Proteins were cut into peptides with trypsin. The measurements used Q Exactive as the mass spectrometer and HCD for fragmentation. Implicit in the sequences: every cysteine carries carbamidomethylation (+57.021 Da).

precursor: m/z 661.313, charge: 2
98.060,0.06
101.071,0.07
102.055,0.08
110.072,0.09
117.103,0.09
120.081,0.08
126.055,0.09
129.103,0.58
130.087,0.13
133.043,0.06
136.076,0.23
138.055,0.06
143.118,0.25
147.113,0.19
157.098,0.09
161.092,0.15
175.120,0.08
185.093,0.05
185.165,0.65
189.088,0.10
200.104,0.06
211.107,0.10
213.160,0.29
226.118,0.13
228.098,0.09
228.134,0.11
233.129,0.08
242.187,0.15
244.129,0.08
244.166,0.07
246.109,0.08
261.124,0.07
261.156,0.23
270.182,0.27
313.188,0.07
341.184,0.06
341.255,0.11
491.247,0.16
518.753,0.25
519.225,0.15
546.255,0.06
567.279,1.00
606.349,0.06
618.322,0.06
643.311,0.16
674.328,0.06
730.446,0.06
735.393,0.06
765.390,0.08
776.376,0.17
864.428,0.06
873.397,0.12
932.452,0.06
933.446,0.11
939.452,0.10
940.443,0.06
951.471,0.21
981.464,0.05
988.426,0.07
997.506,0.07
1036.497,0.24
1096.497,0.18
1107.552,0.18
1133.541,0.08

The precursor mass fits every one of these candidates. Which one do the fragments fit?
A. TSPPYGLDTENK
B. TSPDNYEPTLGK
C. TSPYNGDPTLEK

Answer: A

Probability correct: 90%
Ion assignments:
  147.113 y1
  261.156 y2
  491.247 y4
  776.376 y7
  939.452 y8
  1036.497 y9
  518.753 y9²⁺
  1133.541 y10
  567.279 y10²⁺
  189.088 b2
  546.255 b5
  932.452 b9
  129.103 y1-H2O
  130.087 y1-NH3
  244.129 y2-NH3
  161.092 a2
  643.311 PPYGLD internal
  102.055 Imm-E
  136.076 Imm-Y